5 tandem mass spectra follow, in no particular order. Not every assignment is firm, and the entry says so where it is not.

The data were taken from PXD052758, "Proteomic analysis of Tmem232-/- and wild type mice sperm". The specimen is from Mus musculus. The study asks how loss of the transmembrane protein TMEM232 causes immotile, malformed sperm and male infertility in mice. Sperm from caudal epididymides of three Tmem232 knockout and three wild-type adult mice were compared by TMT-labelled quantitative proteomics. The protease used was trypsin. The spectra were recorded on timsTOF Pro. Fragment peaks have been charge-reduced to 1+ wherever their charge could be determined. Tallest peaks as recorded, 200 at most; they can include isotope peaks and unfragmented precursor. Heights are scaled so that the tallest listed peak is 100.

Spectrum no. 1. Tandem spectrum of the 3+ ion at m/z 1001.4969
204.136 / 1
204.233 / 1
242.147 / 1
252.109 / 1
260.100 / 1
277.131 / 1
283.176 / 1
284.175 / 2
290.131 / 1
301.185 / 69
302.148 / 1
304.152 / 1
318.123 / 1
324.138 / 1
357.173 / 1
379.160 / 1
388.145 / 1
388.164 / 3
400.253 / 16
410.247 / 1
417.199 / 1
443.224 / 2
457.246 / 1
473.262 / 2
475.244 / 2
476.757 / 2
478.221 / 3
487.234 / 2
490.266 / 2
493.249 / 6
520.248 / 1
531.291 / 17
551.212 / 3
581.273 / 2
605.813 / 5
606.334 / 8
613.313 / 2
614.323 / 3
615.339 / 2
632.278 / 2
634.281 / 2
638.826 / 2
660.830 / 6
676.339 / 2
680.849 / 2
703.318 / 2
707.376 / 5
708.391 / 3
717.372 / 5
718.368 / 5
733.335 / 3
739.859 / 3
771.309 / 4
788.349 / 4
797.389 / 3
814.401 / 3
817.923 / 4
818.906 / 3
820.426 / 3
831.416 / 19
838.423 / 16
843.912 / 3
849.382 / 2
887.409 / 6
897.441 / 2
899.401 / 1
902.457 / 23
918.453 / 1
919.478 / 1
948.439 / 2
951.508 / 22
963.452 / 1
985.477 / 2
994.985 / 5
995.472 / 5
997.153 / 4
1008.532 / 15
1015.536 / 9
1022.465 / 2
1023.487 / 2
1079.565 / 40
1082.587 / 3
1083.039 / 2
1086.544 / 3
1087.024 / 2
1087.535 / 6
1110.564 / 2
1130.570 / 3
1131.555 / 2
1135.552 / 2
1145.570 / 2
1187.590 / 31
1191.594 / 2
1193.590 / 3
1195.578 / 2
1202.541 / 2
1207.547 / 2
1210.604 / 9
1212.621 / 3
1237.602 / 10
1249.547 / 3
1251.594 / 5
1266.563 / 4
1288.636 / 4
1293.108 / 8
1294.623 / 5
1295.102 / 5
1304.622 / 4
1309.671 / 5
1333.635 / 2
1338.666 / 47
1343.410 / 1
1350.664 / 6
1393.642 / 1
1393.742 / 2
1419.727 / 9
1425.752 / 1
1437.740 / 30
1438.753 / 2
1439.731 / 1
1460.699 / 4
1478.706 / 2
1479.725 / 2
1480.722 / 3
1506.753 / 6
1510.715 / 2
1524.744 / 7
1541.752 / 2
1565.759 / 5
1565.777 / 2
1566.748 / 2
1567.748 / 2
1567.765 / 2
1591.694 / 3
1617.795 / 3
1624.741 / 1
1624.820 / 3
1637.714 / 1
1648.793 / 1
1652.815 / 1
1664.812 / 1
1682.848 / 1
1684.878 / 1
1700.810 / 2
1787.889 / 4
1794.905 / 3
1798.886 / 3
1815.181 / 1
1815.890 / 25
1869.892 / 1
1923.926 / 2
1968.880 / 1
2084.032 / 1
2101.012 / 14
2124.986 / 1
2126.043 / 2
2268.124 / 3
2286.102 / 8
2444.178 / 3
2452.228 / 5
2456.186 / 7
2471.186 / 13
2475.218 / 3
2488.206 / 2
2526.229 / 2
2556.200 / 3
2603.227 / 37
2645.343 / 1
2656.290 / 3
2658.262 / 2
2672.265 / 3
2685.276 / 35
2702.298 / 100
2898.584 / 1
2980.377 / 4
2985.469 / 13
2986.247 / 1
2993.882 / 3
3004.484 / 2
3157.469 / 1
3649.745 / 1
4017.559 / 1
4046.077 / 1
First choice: GGHLQLTMLGAMQVSQYGDLANWMVPGK [high, 99%]
Calculated monoisotopic mass: 3001.4612 Da
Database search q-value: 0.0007
Residues the ladder does not order: G1-H3, L4-Q5, G27-K28
Ion assignments:
b25: 2702.298
y3: 301.185
b13: 1338.666
b11: 1079.565
b24: 2603.227
b25-NH3: 2685.276
y11: 1187.590
b14: 1437.740
b17: 1815.890
y8: 902.457
b9: 951.508
y7: 831.416
y5: 531.291
y4: 400.253
b8: 838.423
b10: 1008.532
b20: 2101.012
y9: 1015.536
b14-H2O: 1419.727
b12: 1210.604
b6: 606.334
b22: 2286.102
b24-H2O++: 1293.108
b15: 1524.744
b13-H2O++: 660.830
b15-H2O: 1506.753
y12: 1350.664
b5: 493.249
b7: 707.376
y14: 1565.759
y6: 717.372
precursor-H2O+++: 995.472
b12++: 605.813
b16-H2O++: 817.923
a17: 1787.889
y13-H2O: 1460.699
y13++: 739.859
b22-H2O: 2268.124
b12-NH3: 1193.590
int(GAMQ): 388.164
b17-NH3: 1798.886
b21++: 1086.544
y7-NH3: 814.401
a16: 1624.820
b8-H2O: 820.426
y10: 1130.570
b19-H2O++: 985.477
y8-NH3++: 443.224
y20++: 1083.039
b5-H2O: 475.244
y12-NH3: 1333.635
b14 isotope: 1438.753
y13: 1478.706
y17: 1923.926
b16: 1652.815
y3-H2O: 283.176
b20-NH3: 2084.032
y2: 204.136
int(SQY): 379.160
y15: 1664.812
b3: 252.109

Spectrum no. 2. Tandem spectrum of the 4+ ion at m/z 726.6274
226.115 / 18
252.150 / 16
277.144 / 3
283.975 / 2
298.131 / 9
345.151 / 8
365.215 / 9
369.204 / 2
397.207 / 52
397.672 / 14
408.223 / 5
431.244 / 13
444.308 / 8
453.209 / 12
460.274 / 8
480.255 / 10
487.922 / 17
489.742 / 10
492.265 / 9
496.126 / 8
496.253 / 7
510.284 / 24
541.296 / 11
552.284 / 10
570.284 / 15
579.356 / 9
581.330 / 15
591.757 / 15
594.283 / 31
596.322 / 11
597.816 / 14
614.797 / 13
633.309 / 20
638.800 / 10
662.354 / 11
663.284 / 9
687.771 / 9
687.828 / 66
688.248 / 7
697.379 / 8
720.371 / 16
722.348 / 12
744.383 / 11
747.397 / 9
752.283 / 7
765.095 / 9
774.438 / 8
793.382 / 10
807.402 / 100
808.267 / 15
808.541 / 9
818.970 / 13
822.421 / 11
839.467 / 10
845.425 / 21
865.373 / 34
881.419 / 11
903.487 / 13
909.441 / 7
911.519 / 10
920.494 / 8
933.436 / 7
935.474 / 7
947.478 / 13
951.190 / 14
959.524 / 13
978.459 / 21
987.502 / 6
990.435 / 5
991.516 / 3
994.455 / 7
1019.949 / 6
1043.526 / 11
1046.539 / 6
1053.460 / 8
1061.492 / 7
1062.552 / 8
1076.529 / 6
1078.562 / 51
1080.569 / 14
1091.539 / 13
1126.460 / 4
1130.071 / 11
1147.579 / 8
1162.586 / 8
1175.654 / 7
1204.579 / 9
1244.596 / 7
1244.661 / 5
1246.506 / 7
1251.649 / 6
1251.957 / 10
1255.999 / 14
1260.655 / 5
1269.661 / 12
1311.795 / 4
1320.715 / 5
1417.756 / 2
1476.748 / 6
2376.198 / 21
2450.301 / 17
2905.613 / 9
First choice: unassigned

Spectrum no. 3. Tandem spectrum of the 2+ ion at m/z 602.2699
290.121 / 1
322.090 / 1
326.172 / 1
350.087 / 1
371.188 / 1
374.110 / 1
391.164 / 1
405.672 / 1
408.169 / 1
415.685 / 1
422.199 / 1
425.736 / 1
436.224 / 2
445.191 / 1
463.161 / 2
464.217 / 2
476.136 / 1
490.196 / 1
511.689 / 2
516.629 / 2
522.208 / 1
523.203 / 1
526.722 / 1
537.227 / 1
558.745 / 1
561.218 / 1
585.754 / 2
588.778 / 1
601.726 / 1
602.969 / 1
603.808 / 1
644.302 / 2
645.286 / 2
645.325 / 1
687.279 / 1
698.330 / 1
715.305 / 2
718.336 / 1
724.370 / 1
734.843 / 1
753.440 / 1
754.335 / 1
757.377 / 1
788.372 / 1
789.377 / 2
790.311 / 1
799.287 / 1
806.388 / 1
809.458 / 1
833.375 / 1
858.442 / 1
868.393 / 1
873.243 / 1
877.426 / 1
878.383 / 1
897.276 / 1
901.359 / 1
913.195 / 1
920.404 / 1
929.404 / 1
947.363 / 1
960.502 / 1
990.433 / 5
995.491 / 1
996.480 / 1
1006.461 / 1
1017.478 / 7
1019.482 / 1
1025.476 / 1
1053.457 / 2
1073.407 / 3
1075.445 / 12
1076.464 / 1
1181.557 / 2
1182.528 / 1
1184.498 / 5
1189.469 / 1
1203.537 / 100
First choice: no peptide assigned

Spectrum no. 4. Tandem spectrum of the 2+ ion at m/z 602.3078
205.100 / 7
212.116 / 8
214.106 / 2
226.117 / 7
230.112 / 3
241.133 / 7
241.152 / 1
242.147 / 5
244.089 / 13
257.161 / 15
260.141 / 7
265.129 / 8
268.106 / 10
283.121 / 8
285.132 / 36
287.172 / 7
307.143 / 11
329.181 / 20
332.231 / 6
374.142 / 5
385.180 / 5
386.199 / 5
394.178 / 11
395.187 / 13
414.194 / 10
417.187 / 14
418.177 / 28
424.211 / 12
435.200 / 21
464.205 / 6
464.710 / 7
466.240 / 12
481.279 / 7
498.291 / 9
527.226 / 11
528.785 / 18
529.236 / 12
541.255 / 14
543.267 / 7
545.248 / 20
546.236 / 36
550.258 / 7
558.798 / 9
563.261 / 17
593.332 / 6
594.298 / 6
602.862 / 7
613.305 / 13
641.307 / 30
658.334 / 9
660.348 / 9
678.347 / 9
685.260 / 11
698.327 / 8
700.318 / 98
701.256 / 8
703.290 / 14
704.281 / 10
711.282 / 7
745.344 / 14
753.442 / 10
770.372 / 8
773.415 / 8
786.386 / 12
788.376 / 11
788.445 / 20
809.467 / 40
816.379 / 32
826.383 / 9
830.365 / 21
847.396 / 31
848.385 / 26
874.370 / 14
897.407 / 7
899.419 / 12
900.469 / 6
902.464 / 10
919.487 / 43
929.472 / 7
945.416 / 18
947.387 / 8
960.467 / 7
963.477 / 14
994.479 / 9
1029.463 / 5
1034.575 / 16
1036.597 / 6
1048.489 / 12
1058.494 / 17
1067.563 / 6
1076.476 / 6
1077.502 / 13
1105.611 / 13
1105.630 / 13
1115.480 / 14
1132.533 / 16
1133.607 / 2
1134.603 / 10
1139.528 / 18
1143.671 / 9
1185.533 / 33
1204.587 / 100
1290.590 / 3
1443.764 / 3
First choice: no peptide assigned

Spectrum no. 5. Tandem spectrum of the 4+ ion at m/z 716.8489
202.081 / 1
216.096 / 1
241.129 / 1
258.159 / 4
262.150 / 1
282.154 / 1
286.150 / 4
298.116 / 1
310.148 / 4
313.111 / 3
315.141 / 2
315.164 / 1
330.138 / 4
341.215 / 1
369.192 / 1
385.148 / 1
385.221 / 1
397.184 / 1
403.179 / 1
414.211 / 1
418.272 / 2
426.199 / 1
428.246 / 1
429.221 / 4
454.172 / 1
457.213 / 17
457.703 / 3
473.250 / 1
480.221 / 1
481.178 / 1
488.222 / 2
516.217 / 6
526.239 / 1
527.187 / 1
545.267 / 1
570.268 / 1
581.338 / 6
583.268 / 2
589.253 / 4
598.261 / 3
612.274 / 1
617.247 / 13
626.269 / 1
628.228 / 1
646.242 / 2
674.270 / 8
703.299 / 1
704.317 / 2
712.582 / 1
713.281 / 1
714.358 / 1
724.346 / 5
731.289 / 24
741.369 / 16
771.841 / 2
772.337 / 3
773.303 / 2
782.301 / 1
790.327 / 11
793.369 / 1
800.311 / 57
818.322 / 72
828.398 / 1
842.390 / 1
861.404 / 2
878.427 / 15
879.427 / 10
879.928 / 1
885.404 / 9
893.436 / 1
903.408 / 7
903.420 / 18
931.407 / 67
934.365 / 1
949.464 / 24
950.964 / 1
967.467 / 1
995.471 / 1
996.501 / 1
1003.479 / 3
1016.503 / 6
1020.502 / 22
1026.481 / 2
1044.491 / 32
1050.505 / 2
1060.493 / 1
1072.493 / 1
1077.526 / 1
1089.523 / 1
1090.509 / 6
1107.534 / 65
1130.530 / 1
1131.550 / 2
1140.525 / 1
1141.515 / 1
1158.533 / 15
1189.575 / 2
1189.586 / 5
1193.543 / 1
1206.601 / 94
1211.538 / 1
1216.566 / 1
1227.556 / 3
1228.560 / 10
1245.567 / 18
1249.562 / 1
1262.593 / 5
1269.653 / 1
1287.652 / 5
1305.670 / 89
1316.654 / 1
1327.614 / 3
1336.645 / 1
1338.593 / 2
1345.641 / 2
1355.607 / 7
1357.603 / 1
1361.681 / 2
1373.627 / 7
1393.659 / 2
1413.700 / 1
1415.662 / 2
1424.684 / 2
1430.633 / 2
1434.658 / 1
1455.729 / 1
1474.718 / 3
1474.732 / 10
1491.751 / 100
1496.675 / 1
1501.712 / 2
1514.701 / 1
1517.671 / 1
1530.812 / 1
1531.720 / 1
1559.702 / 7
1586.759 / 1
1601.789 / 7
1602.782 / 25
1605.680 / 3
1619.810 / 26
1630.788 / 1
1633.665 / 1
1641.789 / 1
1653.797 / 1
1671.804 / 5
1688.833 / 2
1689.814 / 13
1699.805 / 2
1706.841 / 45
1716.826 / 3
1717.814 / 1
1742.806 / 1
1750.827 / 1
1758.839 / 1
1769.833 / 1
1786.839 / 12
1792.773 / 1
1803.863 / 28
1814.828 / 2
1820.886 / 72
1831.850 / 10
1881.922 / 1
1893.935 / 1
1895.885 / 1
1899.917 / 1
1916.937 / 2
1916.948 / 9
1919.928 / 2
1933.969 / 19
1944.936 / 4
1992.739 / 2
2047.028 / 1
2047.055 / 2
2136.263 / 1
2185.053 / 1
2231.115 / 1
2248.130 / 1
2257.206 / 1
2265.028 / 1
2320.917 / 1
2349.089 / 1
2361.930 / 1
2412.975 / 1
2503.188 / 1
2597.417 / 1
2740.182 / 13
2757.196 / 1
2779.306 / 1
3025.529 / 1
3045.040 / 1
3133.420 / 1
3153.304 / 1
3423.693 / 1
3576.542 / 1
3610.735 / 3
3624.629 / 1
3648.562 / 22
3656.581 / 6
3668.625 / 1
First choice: no reliable match